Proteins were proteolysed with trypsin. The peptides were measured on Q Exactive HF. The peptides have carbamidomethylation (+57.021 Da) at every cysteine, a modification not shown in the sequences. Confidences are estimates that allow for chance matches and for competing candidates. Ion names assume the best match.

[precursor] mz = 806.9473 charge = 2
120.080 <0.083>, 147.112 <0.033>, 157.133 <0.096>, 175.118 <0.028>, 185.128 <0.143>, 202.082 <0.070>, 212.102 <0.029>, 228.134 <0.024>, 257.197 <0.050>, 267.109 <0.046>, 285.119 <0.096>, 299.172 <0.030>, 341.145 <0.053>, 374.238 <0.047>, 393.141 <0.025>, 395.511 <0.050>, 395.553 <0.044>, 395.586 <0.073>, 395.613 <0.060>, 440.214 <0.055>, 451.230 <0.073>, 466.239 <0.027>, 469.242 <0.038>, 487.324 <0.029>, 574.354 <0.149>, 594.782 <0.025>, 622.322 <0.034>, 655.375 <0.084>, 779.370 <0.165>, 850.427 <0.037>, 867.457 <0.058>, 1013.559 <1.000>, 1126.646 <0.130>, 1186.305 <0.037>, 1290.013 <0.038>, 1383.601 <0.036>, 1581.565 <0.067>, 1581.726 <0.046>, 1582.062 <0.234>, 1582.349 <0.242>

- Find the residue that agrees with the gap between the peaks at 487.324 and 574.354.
  With a residue mass of 87.032, serine (S) matches the gap of 87.030.

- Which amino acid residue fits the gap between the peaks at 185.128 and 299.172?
  The gap amounts to 114.044; the matching residue is asparagine (N) at residue mass 114.043.

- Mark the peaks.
  y1+ at 147.11 | y3+ at 374.24 | y4+ at 487.32 | y5+ at 574.35 | y9+ at 1013.56 | y10+ at 1126.65 | b2+ at 185.13 | b3+ at 299.17 | b5-H2O+ at 469.24 | a2+ at 157.13 | internal-NS at 202.08 | internal-PN at 212.10 | internal-LN at 228.13 | internal-PNE at 341.15 | internal-PNEV at 440.21

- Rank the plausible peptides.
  {"ALNSTLPNEVSLNIK": 0.99}

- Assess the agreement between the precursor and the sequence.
  Error -1.9 ppm vs. calculated m/z 806.9489.